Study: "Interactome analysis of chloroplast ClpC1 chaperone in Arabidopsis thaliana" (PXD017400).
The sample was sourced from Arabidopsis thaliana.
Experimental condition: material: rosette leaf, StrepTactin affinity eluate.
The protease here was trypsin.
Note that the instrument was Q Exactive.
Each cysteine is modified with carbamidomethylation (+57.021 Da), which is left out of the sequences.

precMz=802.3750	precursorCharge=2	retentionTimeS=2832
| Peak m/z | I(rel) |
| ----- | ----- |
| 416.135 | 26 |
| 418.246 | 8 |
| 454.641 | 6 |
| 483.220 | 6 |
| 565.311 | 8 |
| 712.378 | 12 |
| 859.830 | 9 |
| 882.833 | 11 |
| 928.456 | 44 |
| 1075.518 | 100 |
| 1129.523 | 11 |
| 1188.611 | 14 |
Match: NADDIFSEFFGVSR
P(correct): 90%
PTMs: none
Formula: C72H102N18O24
Calculated monoisotopic mass: 1602.7314 Da
Intensity explained: 83%
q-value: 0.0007
Measured neutral mass: 1602.735 Da
Residues the ladder does not order: N1-D4, S7-E8, G11-R14
Ions assigned: 1075.518 y9+, 928.456 y8+, 416.135 b4+, 1188.611 y10+, 712.378 y6+, 418.246 y4+, 565.311 y5+